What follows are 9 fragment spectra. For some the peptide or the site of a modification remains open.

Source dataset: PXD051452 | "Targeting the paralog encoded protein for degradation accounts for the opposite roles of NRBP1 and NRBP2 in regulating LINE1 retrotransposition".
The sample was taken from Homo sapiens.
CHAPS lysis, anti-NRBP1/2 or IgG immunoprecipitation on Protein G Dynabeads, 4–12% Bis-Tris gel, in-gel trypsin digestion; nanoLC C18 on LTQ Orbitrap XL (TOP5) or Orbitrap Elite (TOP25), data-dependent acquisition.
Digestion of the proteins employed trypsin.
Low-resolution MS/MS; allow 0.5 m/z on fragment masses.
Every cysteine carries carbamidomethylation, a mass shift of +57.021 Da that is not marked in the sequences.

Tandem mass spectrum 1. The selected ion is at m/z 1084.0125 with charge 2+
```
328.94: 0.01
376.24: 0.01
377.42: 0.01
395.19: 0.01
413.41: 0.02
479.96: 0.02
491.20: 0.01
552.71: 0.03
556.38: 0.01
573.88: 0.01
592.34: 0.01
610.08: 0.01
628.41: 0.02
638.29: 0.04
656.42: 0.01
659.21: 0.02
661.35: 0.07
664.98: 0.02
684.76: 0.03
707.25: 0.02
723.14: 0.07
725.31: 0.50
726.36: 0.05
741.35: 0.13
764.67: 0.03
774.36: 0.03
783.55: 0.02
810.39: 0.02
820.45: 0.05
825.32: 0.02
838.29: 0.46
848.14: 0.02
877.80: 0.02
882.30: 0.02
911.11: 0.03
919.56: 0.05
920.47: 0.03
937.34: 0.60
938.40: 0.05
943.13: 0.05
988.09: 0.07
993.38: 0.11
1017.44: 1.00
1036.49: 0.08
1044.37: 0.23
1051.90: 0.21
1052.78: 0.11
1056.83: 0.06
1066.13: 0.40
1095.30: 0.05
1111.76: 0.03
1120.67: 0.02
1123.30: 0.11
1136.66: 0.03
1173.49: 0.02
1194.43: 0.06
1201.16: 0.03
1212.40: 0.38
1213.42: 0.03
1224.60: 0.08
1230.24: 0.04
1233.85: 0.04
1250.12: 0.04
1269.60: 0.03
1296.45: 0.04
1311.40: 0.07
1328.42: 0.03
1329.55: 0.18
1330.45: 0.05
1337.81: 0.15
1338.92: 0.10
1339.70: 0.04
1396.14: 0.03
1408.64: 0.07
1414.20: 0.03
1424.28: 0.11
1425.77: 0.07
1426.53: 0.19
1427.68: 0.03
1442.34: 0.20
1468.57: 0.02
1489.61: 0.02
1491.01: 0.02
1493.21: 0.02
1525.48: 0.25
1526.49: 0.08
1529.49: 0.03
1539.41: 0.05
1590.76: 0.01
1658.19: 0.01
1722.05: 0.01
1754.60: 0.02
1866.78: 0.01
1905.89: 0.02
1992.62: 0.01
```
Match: [Acetyl]-ELQSQISDTSVVLSM[Oxidation]DNSR 0.85
What each peak is:
- y4, 491.20
- y5, 638.29
- y6-H2O, 707.25
- b6-H2O, 723.14
- y6, 725.31
- y6 13C, 726.36
- b6, 741.35
- y7, 838.29
- y8, 937.34
- y8 13C, 938.40
- y9, 1036.49
- b9, 1044.37
- y10, 1123.30
- b11-H2O, 1212.40
- y11, 1224.60
- b12, 1329.55
- b12 13C, 1330.45
- y13-H2O, 1408.64
- b13-NH3, 1425.77
- y13, 1426.53
- y13 13C, 1427.68
- b14, 1529.49
- y16, 1754.60

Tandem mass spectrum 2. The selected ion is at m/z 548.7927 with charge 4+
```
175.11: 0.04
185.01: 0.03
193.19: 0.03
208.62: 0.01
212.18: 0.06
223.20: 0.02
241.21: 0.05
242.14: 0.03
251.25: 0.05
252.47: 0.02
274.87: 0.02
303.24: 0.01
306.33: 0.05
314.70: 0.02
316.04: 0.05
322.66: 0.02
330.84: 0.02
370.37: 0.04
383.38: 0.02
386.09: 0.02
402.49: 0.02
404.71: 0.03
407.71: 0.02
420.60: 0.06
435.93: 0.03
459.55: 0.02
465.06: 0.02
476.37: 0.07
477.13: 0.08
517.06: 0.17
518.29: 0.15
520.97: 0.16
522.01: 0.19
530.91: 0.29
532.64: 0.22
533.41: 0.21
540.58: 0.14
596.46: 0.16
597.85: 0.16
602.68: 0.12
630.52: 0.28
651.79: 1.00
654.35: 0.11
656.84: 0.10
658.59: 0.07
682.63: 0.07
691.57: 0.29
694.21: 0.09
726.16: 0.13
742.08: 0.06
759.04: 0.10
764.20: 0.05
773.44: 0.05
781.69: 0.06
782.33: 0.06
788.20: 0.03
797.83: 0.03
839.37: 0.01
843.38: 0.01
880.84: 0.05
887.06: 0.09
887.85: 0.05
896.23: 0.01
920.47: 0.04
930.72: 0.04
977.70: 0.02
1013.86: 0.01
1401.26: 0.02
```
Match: [Delta:H(2)C(2)]-LTM[Oxidation]QNLNDRLASYLDKVR 0.90
What each peak is:
- y1, 175.11
- b2, 241.21
- b3-H2O, 370.37
- y3, 402.49
- y8++, 476.37
- y13+++, 522.01
- y9++, 532.64
- y15+++ or y10-NH3++, 602.68
- y5, 630.52
- y16+++, 651.79
- b11++, 656.84
- b12-H2O++, 691.57
- b15-H2O++, 887.06

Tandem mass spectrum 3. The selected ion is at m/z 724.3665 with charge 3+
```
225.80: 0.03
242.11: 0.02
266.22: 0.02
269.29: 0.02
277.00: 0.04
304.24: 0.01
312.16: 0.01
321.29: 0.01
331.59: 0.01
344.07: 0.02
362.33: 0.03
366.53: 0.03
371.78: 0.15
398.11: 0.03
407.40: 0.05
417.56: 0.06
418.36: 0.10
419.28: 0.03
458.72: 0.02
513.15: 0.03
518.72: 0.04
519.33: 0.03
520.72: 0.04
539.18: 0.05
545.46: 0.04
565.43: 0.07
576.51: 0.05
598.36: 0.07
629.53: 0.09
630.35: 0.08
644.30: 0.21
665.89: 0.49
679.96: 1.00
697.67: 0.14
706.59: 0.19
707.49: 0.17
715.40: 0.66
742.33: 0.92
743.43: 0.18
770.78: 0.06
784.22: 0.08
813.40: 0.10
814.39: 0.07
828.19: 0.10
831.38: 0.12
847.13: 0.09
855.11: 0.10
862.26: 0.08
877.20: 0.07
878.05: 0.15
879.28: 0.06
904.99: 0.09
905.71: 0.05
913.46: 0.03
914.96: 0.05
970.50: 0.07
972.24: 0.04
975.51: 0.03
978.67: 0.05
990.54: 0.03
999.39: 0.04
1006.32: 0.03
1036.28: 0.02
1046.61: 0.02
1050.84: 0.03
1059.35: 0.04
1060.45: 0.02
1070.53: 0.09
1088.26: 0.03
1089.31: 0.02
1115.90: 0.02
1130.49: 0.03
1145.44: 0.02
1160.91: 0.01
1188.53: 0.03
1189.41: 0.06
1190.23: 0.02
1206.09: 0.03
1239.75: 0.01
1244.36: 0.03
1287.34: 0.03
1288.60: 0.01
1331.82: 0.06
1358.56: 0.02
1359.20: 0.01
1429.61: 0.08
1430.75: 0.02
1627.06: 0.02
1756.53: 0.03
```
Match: AVVSQAW[Dioxidation]REEVAAPGAVGGER 0.85
What each peak is:
- y3-NH3, 344.07
- y8++, 371.78
- y9++, 407.40
- y4, 418.36
- y4 13C, 419.28
- b11++, 644.30
- b12++, 679.96
- b13-H2O++, 706.59
- b13++, 715.40
- y8, 742.33
- y8 13C, 743.43
- y9, 813.40
- b16++, 828.19
- b8-NH3, 913.46
- y20++, 1050.84
- b9, 1059.35
- b9 13C, 1060.45
- b10, 1188.53
- b12, 1358.56
- b13, 1429.61
- b13 13C, 1430.75

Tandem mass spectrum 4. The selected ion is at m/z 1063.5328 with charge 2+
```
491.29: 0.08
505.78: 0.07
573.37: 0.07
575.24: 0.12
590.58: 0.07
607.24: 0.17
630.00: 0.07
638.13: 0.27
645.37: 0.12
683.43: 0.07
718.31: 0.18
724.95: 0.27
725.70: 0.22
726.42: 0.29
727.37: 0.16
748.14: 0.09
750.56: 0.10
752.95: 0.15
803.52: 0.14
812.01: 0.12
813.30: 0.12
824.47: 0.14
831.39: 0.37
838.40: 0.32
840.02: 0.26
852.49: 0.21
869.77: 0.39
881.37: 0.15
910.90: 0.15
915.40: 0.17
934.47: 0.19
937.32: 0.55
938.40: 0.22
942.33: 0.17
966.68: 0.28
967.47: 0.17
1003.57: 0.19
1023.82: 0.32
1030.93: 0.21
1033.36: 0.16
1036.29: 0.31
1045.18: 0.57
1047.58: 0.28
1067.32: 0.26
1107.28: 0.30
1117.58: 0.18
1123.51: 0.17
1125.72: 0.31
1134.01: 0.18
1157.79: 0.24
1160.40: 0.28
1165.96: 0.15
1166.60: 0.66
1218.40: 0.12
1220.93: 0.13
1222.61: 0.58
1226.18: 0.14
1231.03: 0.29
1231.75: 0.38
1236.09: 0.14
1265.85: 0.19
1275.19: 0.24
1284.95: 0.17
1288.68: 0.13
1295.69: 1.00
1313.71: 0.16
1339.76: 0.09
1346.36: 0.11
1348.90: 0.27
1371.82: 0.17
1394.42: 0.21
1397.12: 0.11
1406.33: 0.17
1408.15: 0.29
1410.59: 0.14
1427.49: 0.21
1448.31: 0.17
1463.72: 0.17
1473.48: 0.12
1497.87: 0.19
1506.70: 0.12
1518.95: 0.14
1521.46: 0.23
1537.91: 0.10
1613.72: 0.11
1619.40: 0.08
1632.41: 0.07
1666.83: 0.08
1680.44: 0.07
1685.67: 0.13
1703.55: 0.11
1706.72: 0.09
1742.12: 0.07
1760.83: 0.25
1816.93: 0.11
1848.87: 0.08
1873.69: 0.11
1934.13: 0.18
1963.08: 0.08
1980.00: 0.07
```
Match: unknown

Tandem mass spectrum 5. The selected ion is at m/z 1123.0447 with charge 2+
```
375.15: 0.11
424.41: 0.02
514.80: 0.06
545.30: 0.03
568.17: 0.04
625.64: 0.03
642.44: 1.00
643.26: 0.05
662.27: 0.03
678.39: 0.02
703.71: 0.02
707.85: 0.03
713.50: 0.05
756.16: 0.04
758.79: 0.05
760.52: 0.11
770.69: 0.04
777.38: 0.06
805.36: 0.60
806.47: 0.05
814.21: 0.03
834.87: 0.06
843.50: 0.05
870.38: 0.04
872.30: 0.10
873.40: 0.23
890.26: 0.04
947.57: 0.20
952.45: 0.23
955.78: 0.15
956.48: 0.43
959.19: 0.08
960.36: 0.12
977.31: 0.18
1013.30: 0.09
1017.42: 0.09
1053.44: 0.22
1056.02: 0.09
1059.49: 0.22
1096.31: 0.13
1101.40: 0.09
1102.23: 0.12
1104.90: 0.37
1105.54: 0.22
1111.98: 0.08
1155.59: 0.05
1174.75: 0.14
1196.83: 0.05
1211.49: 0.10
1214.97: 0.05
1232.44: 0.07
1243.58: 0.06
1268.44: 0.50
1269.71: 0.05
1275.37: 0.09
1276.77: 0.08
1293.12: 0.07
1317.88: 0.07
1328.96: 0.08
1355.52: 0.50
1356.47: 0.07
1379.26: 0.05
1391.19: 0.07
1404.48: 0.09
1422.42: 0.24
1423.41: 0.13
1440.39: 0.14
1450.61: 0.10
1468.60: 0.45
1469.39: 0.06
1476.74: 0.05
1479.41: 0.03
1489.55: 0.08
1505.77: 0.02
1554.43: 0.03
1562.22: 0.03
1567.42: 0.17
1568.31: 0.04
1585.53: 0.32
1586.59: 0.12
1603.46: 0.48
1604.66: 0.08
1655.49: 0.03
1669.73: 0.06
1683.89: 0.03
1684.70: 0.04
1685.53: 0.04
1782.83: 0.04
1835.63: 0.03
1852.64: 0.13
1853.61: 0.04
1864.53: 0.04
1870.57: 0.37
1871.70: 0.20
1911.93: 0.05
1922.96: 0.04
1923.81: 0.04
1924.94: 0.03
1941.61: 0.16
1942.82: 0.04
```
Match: unidentified

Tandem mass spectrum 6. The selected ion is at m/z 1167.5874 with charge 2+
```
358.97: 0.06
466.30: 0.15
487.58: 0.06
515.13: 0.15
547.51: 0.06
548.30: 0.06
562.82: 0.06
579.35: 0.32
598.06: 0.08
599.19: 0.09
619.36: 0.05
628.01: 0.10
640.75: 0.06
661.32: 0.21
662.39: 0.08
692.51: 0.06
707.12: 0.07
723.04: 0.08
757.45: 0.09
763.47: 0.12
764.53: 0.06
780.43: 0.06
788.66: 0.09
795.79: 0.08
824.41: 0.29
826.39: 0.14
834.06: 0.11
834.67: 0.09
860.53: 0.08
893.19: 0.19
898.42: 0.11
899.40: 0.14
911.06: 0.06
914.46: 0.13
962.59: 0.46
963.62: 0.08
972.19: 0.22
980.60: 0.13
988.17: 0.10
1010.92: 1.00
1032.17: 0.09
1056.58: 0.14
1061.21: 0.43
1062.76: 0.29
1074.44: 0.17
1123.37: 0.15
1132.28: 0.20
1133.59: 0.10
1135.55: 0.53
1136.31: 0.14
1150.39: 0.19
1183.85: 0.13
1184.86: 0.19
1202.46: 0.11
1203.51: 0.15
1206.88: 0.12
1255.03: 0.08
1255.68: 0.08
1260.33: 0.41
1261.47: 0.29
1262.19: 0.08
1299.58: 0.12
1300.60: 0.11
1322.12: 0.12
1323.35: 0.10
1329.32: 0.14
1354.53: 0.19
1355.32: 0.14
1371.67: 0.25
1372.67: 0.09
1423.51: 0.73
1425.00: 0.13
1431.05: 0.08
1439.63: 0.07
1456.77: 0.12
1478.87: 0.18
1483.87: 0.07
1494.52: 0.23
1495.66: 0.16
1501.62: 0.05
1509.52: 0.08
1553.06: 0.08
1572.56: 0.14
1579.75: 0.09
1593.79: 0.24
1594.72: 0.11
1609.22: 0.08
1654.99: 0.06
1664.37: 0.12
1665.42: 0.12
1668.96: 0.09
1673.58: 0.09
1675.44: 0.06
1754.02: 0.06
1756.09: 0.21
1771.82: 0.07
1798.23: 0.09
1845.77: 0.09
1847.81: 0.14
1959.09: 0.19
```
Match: no confident match

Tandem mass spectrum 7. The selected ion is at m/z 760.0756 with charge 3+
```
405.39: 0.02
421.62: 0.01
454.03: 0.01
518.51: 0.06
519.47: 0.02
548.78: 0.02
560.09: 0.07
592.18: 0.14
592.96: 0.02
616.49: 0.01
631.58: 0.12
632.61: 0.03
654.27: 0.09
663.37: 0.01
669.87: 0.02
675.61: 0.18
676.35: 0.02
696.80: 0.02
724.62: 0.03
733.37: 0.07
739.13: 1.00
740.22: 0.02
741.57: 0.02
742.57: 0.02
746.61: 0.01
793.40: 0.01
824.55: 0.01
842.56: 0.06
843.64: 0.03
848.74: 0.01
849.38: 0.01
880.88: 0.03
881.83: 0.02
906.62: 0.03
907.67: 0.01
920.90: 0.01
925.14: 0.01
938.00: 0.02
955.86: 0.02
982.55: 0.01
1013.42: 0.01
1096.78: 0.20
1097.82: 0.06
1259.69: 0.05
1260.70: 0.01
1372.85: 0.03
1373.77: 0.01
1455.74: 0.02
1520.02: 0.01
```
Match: [Delta:H(2)C(2)]-LDLAGRDLTDYLM[Oxidation]KILTER 0.85
What each peak is:
- y4, 518.51
- y4 13C, 519.47
- y9++, 592.18
- y5, 631.58
- y5 13C, 632.61
- y17+++, 675.61
- y7, 906.62
- y7 13C, 907.67
- b10, 1096.78
- b10 13C, 1097.82
- b11, 1259.69
- b11 13C, 1260.70
- b12, 1372.85
- b12 13C, 1373.77

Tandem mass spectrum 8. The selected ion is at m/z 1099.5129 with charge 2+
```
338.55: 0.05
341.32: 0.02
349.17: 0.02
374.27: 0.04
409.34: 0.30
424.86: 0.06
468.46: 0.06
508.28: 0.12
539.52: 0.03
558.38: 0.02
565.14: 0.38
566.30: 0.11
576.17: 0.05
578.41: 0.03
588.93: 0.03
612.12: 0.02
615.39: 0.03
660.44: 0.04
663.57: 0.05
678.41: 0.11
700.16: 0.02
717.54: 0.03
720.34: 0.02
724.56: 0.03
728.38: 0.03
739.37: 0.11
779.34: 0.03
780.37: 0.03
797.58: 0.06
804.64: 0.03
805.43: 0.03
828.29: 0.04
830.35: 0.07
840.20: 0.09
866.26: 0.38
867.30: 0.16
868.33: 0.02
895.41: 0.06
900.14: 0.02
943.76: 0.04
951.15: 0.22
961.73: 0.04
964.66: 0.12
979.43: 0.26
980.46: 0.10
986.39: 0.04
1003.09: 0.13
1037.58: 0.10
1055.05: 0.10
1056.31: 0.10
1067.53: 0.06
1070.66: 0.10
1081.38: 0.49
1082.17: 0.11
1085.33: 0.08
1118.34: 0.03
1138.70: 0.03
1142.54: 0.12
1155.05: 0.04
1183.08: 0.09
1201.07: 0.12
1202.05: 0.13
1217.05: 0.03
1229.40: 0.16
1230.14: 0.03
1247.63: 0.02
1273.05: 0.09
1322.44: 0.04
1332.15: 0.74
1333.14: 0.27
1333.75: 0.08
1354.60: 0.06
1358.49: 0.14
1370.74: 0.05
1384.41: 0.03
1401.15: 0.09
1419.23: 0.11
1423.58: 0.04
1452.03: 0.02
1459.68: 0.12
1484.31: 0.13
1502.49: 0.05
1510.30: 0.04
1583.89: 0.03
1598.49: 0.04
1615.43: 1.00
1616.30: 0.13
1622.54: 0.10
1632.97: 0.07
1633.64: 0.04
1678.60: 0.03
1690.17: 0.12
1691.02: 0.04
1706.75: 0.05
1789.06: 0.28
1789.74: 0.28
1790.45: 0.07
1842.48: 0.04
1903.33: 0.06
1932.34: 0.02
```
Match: [Delta:H(2)C(2)]-FADDTYTESYISTIGVDFK 0.85
What each peak is:
- y3, 409.34
- y4, 508.28
- y5, 565.14
- y5 13C, 566.30
- b5, 576.17
- y11++, 615.39
- y6, 678.41
- b6, 739.37
- y7, 779.34
- b7, 840.20
- y8, 866.26
- y8 13C, 867.30
- b8-H2O, 951.15
- y9, 979.43
- y9 13C, 980.46
- b9, 1056.31
- y10, 1142.54
- y11, 1229.40
- b11, 1332.15
- b11 13C, 1333.14
- y12, 1358.49
- y13, 1459.68
- b13-H2O, 1502.49
- b14-H2O, 1615.43
- b14-H2O 13C, 1616.30
- y14, 1622.54
- b14, 1633.64
- y15-NH3, 1706.75
- b16, 1789.74

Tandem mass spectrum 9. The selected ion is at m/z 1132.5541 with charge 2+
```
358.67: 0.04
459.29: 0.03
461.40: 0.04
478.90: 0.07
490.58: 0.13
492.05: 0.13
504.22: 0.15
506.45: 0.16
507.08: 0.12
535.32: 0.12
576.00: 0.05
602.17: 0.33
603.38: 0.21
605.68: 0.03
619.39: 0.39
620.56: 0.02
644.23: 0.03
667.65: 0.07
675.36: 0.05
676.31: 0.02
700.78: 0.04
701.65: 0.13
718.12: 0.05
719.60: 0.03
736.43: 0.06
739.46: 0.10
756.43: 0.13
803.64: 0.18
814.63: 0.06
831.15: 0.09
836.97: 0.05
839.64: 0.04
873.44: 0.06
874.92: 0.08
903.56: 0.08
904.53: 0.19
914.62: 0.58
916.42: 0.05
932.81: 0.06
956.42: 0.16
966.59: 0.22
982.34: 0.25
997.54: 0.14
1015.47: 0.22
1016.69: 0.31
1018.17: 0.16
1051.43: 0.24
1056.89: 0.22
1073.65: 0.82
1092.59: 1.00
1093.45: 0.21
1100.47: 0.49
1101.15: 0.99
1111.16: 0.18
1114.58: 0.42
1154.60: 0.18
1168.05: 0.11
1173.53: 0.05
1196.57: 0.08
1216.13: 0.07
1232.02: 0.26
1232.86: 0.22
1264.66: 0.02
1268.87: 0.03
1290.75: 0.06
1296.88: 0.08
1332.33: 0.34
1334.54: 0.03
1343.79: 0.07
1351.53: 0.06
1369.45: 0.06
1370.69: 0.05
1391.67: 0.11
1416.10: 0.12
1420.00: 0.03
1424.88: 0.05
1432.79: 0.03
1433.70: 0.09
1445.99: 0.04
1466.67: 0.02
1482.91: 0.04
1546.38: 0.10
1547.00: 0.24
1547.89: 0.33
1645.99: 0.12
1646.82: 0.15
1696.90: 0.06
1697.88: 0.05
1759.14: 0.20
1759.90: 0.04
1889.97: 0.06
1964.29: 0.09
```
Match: [Delta:H(2)C(2)]-QFGFIVLTTSAGIM[Oxidation]DHEEAR 0.90
What each peak is:
- y4, 504.22
- b4, 506.45
- b5, 619.39
- b5 13C, 620.56
- b6-H2O, 700.78
- b6-NH3, 701.65
- y6-NH3, 739.46
- y6, 756.43
- a7, 803.64
- b7-NH3, 814.63
- y7, 903.56
- b8-H2O, 914.62
- b8, 932.81
- y18++, 982.34
- y8, 1016.69
- y9, 1073.65
- y11 or b12-NH3, 1232.02
- y13, 1433.70
- y14, 1547.00
- y15, 1645.99
- y15 13C, 1646.82
- y16, 1759.14
- b17, 1889.97